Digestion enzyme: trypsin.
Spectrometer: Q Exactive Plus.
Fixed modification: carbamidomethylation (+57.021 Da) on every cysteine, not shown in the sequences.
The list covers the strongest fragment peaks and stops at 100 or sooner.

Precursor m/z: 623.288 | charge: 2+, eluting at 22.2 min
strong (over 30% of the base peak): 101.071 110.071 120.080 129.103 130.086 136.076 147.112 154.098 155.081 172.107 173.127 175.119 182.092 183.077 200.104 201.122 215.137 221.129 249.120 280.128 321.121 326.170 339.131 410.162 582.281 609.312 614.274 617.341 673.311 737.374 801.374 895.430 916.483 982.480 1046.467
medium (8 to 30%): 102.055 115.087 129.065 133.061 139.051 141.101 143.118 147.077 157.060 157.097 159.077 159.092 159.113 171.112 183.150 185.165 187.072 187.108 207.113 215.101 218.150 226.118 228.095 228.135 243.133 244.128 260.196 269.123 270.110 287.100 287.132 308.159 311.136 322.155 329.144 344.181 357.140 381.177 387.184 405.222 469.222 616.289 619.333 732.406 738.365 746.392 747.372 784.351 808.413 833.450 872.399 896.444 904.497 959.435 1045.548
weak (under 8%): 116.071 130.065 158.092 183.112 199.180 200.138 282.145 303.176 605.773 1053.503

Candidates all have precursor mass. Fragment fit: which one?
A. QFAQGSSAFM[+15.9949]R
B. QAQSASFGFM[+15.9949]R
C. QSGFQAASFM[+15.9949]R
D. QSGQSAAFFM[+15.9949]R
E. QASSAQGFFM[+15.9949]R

(E)
Ion types: b and y; matched: 3 for A, 6 for B, 3 for C, 4 for D and 11 for E.

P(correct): 99%
Interpreted peaks:
immonium F: 120.08
y1: 175.12
y5: 673.31
a2: 172.11
y5-CH4SO: 609.31
b2: 200.10
b2-H2O: 182.09
y6-CH4SO: 737.37
y9: 1046.47
y6: 801.37
precursor-H2O^2: 614.27
b2-NH3: 183.08
a1: 101.07
y7: 872.40
y3: 469.22
y7-CH4SO: 808.41
b3-NH3: 270.11
y8: 959.44
b3: 287.13
y2: 322.16
b3-H2O: 269.12
y6-NH3: 784.35
y3-CH4SO: 405.22
b4-NH3: 357.14
y4: 616.29
y1-NH3: 158.09
y10-CH4SO: 1053.50